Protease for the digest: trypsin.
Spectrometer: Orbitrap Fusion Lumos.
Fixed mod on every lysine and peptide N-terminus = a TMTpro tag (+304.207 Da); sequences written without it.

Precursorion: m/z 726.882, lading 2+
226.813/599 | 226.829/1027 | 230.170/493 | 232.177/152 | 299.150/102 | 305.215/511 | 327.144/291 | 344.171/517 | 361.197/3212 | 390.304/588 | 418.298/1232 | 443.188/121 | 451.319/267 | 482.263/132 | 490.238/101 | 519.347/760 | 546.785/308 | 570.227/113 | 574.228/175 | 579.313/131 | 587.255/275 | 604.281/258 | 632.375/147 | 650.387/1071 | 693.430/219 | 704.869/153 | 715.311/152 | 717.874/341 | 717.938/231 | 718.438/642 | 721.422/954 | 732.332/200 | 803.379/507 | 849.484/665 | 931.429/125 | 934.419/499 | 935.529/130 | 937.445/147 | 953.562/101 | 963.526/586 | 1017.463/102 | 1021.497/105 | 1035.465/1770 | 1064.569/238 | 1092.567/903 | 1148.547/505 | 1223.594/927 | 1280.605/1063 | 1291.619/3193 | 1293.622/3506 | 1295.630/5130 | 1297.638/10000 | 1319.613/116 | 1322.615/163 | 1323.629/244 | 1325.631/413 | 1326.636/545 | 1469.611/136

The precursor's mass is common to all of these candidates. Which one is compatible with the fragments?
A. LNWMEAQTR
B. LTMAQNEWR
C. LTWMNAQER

Candidate B. Count of matched b and y ions: 2 for A, 13 for B and 4 for C.

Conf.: firm
Peak assignments:
ion	m/z
tag ion	305.215
y(2)-NH3	344.171
y(2)	361.197
a(1)	390.304
b(1)	418.298
int. AQNE	443.188
y(3)	490.238
b(2)	519.347
y(4)-NH3	587.255
y(4)	604.281
b(3)-H2O	632.375
b(3)	650.387
a(4)	693.430
y(5)-NH3	715.311
prec-H2O++	717.874
b(4)	721.422
y(6)	803.379
b(5)	849.484
y(7)	934.419
a(6)	935.529
b(6)	963.526
y(8)-H2O	1017.463
y(8)	1035.465
a(7)	1064.569
b(7)	1092.567